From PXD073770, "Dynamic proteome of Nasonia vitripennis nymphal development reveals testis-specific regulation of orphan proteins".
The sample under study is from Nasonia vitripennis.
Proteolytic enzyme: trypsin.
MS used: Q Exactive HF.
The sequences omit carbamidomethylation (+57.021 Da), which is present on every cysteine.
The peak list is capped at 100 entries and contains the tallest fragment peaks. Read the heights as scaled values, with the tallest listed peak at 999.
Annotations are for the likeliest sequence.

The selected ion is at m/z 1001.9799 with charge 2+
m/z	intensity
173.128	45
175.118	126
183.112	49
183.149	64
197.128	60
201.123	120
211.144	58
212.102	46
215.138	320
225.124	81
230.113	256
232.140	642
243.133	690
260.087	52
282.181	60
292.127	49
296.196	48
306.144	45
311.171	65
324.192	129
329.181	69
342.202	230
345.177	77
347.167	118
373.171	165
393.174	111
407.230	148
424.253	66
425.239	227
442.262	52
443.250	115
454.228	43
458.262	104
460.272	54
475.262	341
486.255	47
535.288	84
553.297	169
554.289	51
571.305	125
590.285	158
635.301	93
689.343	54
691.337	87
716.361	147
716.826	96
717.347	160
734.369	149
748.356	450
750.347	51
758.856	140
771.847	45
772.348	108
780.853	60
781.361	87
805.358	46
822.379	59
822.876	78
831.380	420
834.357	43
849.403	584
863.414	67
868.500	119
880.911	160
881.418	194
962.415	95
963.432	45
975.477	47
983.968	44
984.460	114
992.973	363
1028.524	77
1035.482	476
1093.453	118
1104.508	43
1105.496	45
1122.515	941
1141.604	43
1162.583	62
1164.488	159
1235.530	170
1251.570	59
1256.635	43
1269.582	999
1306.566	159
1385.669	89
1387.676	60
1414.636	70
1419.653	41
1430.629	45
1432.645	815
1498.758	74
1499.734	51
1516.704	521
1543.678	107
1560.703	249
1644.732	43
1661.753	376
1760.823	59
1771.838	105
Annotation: {"y1 +R": 175.118, "y2 +G": 232.140, "y3 +D": 347.167, "y4 +K": 475.262, "y5 +D": 590.285, "y6 +T": 691.337, "y7 +G": 748.356, "y8 +T": 849.403, "y9 +W": 1035.482, "y10 +S": 1122.515, "y11 +F": 1269.582, "y11 2+": 635.301, "y12 +Y": 1432.645, "y12 2+": 716.826, "y13 +Q": 1560.703, "y13 2+": 780.853, "y14 +T": 1661.753, "y14 2+": 831.380, "y15 +V": 1760.823, "y15 2+": 880.911, "b2 +EL": 243.133, "b3 +V": 342.202, "b4 +T": 443.250, "b5 +Q": 571.305, "b6 +Y": 734.369, "y10-H2O": 1104.508, "y10-NH3": 1105.496, "y11-H2O": 1251.570, "y12-H2O": 1414.636, "y13-NH3": 1543.678, "y13-H2O 2+": 771.847, "y13-NH3 2+": 772.348, "y14-NH3": 1644.732, "y14-H2O 2+": 822.379, "b2-H2O": 225.124, "b3-H2O": 324.192, "b4-H2O": 425.239, "b5-H2O": 553.297, "b6-H2O": 716.361, "b6-NH3": 717.347, "a2": 215.138, "p-H2O 2+": 992.973, "VT-CO internal": 173.128, "VT-H2O internal": 183.112, "VT internal": 201.123, "TQ-H2O internal": 212.102, "TQ internal": 230.113, "QY internal": 292.127, "VTQ-H2O internal": 311.171, "VTQ internal": 329.181, "TDK internal": 345.177, "TQY internal": 393.174, "LVTQ internal": 442.262, "y13 2+ isotope": 781.361, "y14-H2O 2+ isotope": 822.876, "y15 2+ isotope": 881.418}
Leading candidate: ELVTQYFSWTGTDKDGR
Confidence in the match: almost certain, 99%
Formula: C89H131N23O30
Theoretical neutral mass: 2001.9432 Da
Share of listed intensity explained: 76%
Species: Nasonia vitripennis
Precursor neutral mass: 2001.945 Da
Residues whose order the peaks leave open: E1-L2